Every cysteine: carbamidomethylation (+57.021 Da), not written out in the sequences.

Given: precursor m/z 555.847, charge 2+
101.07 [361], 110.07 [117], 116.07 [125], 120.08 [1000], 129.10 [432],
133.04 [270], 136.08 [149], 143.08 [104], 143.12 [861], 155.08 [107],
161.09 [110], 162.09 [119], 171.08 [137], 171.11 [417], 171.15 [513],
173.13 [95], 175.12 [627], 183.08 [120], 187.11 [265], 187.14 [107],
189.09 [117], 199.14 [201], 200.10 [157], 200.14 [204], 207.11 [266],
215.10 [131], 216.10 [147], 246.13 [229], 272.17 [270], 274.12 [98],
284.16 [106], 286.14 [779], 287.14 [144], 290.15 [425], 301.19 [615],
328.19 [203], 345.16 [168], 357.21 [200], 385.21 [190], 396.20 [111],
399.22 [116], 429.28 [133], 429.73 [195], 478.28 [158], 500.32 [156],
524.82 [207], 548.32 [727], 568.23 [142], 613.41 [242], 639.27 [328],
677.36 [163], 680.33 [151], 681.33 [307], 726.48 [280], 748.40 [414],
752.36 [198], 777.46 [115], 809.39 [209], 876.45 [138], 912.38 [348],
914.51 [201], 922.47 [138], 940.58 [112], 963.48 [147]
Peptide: AVDVILAKPGK (secure, 99%)
Formula: C51H91N13O14; Monoisotopic mass: 1109.6808 Da; Explained intensity: 31%; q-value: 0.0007; Source protein: Uncharacterized protein (CHLRE_09g393954v5, A8J098); Precursor neutral mass: 1109.679 Da
Peaks accounted for: 301.19 y(3) | 429.28 y(4) | 500.32 y(5) | 613.41 y(6) | 726.48 y(7) | 940.58 y(9) | 171.11 b(2) | 286.14 b(3) | 385.21 b(4) | 129.10 y(1)-H2O | 187.11 y(2)-NH3 | 284.16 y(3)-NH3 | 143.12 a(2) | 357.21 a(4) | 328.19 internal DVI

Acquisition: The sample is from Chlamydomonas reinhardtii. Sample details: strain: 21gr (CC-1690, mt+); genotype: wild type; material: cilia. Proteins were subjected to digestion with trypsin. These are HCD spectra acquired on Q Exactive HF.